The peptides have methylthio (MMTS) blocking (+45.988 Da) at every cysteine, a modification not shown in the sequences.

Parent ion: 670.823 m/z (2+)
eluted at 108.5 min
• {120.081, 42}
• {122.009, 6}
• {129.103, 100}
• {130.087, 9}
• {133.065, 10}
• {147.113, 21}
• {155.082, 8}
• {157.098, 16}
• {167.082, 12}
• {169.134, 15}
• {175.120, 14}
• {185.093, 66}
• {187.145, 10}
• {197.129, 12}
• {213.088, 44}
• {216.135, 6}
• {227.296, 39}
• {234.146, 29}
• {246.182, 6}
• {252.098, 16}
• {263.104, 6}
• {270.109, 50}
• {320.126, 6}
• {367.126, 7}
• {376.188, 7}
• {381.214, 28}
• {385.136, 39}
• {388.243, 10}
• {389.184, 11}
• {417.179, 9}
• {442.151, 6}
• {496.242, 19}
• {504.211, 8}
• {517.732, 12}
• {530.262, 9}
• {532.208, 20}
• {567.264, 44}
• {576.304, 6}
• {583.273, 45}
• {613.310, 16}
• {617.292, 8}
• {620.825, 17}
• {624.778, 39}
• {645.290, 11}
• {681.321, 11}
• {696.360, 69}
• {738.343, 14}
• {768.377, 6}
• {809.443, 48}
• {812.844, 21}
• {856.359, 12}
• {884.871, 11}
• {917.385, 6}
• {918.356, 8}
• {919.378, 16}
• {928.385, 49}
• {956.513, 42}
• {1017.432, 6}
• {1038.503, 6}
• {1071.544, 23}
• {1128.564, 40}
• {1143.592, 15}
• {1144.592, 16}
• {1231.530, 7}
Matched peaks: 120.081 = immonium F, 129.103 = y1-H2O, 130.087 = y1-NH3, 147.113 = y1, 155.082 = int(PG), 185.093 = a2, 213.088 = b2, 216.135 = y2-H2O, 234.146 = y2, 252.098 = b3-H2O, 263.104 = int(DF), 270.109 = b3, 320.126 = int(GDF), 367.126 = b4-H2O, 376.188 = int(DFL), 381.214 = y3, 385.136 = b4, 417.179 = int(PGDF), 496.242 = y4, 504.211 = a5, 530.262 = int(PGDFL), 532.208 = b5, 583.273 = y5, 613.310 = y11++, 617.292 = a6, 645.290 = b6, 696.360 = y6, 809.443 = y7, 956.513 = y8, 1071.544 = y9, 1128.564 = y10
Candidate: DPGDFLLSDFSK
Estimated probability: 0.99
Molecular formula: C61H89N13O21
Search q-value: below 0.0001
Observed mass: 1339.631 Da
Residues whose order the peaks leave open: none

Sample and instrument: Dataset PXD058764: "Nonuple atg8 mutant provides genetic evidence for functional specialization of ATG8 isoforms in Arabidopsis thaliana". Sample: Arabidopsis thaliana. Enzyme: trypsin. Precursors were fragmented using HCD; instrument: Orbitrap Exploris 480.